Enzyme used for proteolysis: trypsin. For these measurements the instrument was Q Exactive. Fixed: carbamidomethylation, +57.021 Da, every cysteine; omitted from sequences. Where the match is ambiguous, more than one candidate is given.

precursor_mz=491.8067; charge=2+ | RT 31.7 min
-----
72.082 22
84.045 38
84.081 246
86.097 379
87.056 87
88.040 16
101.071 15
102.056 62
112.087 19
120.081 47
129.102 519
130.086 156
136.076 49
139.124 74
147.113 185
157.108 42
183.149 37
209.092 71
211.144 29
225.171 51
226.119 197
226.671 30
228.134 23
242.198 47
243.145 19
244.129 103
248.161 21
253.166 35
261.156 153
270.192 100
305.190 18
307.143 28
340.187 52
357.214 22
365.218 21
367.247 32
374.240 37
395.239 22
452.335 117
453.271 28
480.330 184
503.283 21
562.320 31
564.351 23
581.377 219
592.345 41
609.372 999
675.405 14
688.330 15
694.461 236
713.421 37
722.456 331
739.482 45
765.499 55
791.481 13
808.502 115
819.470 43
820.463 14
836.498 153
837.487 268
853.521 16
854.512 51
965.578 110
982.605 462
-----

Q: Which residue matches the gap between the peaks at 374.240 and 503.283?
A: For a gap of 129.043, the match is glutamate (E), with residue mass 129.043.

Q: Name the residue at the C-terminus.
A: That is lysine (K).

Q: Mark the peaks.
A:
147.11 y1 +K
261.16 y2 +N
374.24 y3 +L
503.28 y4 +E
713.42 y6 +PI
357.21 y6++
270.19 b2 +RI
367.25 b3 +P
480.33 b4 +I
609.37 b5 +E
305.19 b5++
722.46 b6 +L
836.50 b7 +N
129.10 y1-H2O
130.09 y1-NH3
243.15 y2-H2O
244.13 y2-NH3
253.17 b2-NH3
592.35 b5-NH3
819.47 b7-NH3
242.20 a2
452.34 a4
581.38 a5
694.46 a6
808.50 a7
982.61 p
183.15 int IP-CO
211.14 int IP
228.13 int LN
340.19 int PIE
453.27 int IPIE
84.05 Imm-E-H2O
84.08 Imm-K-NH3
86.10 Imm-L/I
87.06 Imm-N
102.06 Imm-E
112.09 Imm-R-NH3

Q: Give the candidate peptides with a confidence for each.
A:
1. RIPIELNK - 0.99

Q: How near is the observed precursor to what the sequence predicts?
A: We calculate m/z 491.8058, so the error is +1.8 ppm.

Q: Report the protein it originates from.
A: Soluble ligand binding domain-containing protein (TPHV1_60118, A0A0B7H1M5, Treponema phagedenis), residues 364 to 371 (not unique: other genes encoding it, 1).